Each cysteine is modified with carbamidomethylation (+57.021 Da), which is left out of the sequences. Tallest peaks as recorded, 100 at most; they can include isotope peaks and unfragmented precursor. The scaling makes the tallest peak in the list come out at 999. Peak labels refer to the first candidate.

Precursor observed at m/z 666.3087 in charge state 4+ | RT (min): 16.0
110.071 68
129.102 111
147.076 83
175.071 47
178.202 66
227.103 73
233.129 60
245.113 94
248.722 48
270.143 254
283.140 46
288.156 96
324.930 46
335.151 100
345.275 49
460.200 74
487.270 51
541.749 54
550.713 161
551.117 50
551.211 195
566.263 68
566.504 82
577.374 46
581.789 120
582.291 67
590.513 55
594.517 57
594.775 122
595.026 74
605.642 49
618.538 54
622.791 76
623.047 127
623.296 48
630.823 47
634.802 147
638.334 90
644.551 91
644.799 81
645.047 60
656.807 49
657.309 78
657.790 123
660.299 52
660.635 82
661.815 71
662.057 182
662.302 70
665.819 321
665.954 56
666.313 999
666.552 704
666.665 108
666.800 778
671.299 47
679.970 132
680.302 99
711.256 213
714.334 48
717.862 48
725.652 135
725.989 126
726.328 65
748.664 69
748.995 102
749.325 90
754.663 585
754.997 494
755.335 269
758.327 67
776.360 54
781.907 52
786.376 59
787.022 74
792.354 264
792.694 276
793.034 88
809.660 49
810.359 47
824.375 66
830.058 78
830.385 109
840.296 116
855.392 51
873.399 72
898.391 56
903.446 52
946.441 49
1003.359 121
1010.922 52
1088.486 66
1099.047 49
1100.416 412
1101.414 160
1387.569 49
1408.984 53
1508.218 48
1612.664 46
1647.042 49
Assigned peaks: 335.151 y2, 711.256 y5, 840.296 y6, 1003.359 y7, 1100.416 y8, 550.713 y8++, 758.327 y12++, 679.970 y16+++, 725.652 y17+++, 754.663 y18+++, 792.354 y19+++, 830.058 y20+++, 622.791 y20++++, 644.551 y21++++, 175.071 b2, 288.156 b3, 717.862 b13++, 781.907 b14++, 1010.922 y16-NH3++, 270.143 b3-H2O, 903.446 b16-NH3++, 147.076 a2, 661.815 parent-H2O++++, 662.057 parent-NH3++++, 666.313 parent++++, 110.071 immonium H, 551.211 y8++ isotope, 623.047 y20++++ isotope, 623.296 y20++++ 2nd isotope, 644.799 y21++++ isotope, 645.047 y21++++ 2nd isotope, 680.302 y16+++ isotope, 725.989 y17+++ isotope, 726.328 y17+++ 2nd isotope, 754.997 y18+++ isotope, 755.335 y18+++ 2nd isotope, 792.694 y19+++ isotope, 793.034 y19+++ 2nd isotope, 830.385 y20+++ isotope, 1101.414 y8 isotope
ID: SSLISHQRTHTGEKPYECSECR - very high
Elemental formula: C108H172N36O39S2
Cleavages seen: 13 of 21
Residues whose order the peaks leave open: Q7-H10, T11-E13, C18-E20, C21-R22

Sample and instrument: Conditions of this sample: run type: standard. MS/MS fragmentation: HCD. Sample: chemically synthesised peptides.